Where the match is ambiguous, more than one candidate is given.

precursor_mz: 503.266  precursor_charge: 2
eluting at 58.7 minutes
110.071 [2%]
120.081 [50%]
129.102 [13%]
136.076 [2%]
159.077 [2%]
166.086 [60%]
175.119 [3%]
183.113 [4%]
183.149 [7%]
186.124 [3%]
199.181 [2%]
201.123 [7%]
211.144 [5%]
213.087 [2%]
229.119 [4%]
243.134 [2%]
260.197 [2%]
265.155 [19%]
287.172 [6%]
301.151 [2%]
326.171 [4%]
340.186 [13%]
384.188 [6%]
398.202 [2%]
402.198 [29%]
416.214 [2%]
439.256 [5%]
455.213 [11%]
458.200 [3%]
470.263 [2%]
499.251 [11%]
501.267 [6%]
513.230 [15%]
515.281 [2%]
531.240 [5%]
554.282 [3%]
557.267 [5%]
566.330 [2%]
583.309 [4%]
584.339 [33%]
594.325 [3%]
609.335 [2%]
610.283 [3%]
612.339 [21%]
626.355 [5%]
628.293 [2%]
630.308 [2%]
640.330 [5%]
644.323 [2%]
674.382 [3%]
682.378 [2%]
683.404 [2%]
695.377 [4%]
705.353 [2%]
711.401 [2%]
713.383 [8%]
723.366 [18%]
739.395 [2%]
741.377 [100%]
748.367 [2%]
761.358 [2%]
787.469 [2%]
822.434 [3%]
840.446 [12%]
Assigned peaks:
mz,ion
741.377,b7
166.086,y1
120.081,Imm-F
584.339,a6
402.198,b4
612.339,b6
265.155,y2
723.366,b7-H2O
340.186,PIE internal
840.446,b8
455.213,DPIE internal
499.251,b5
713.383,a7
201.123,EV-CO internal
183.149,PI-CO internal
384.188,b4-H2O
287.172,b3
211.144,PI internal
439.256,PIEV internal
326.171,DPI internal
229.119,EV internal
822.434,b8-H2O
186.124,GK internal
594.325,b6-H2O
398.202,GKDP internal
243.134,IE internal
213.087,DP internal
301.151,GKD internal
159.077,b2
ID: TGKDPIEVF (confidence 99%)
Modified residues: none
Neutral mass: 1004.517 Da
Cleavage: one end was not made by the enzyme
Order taken from the database: T1-G2

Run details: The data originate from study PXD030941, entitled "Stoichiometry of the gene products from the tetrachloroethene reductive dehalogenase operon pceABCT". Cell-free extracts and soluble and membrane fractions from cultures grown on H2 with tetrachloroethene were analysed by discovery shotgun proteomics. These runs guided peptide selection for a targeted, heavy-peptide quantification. Protein digestion was performed with trypsin. Instrument used: Orbitrap Exploris 480.